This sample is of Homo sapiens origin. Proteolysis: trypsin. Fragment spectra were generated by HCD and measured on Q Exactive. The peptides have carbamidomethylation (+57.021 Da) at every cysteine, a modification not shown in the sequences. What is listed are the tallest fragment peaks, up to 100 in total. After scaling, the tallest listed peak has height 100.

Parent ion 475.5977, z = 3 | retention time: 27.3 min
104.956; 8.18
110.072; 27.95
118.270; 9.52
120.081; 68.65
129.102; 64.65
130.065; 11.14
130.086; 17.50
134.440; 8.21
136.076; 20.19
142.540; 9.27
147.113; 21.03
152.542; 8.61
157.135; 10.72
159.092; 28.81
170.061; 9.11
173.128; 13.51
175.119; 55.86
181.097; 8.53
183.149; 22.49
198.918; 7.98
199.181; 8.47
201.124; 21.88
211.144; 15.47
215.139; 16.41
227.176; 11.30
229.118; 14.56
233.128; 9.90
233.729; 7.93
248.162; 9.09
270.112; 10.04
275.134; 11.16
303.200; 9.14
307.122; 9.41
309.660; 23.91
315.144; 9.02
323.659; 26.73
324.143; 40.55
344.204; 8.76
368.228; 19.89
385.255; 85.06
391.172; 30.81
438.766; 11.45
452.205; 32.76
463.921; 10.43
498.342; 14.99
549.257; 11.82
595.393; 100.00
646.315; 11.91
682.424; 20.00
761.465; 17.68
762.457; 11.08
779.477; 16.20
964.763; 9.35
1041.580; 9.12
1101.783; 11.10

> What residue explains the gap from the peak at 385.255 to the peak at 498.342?
Observed 113.087, residue mass 113.084, matched to leucine or isoleucine (L/I).

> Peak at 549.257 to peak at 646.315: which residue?
The interval measures 97.058 and matches proline (P), residue mass 97.053.

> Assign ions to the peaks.
* 175.12 = y1 +R
* 385.26 = y3 +PL
* 498.34 = y4 +L
* 595.39 = y5 +P
* 682.42 = y6 +S
* 779.48 = y7 +P
* 438.77 = y8^2 +P
* 324.14 = b2 +WH
* 452.21 = b3 +Q
* 549.26 = b4 +P
* 275.13 = b4^2
* 646.32 = b5 +P
* 323.66 = b5^2
* 368.23 = y3-NH3
* 761.47 = y7-H2O
* 762.46 = y7-NH3
* 315.14 = b5-NH3^2
* 183.15 = PL-CO internal
* 211.14 = PL internal
* 110.07 = H immonium
* 159.09 = W immonium

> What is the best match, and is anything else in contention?
1. WHQPPPSPLPLR (prob. 0.99)